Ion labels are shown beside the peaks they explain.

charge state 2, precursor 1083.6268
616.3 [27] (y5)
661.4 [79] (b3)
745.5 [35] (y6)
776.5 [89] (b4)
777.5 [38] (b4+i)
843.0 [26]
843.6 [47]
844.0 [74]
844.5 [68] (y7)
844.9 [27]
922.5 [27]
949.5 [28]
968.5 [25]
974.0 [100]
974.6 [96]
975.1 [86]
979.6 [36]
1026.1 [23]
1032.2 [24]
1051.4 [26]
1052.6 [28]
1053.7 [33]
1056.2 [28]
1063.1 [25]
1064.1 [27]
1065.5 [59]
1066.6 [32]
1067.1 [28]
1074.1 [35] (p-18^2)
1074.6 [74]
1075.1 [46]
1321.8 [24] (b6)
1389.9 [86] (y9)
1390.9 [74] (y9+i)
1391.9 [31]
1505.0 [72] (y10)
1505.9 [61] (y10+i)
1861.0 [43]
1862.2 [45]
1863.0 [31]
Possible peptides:
1. (+304.21)-QLDDLK(+304.21)VELSQLR via the M+1 peak - 65%
Neutral mass: 2165.239 Da (M+1 peak)

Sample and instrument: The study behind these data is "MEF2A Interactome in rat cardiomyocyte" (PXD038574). The sample is from Rattus norvegicus. Anti-Flag magnetic bead IP, acidic elution, trypsin digestion, iTRAQ 6-plex labelling, pooled, C18 desalting and high-pH reversed-phase fractionation; nano-LC C18 on Orbitrap Fusion with SPS-MS3 quantification. Sample details: strain: Sprague Dawley; material: primary neonatal cardiomyocytes; treatment: anti-Flag immunoprecipitation; medium: DMEM/F12 with 10% fetal bovine serum; mixed conditions: 3 Flag-MEF2A transfected and 3 non-transfected control IPs. Protease: trypsin. Fragmentation was carried out by CID, with Orbitrap Fusion as the instrument. Fragment m/z values are accurate only to about 0.5.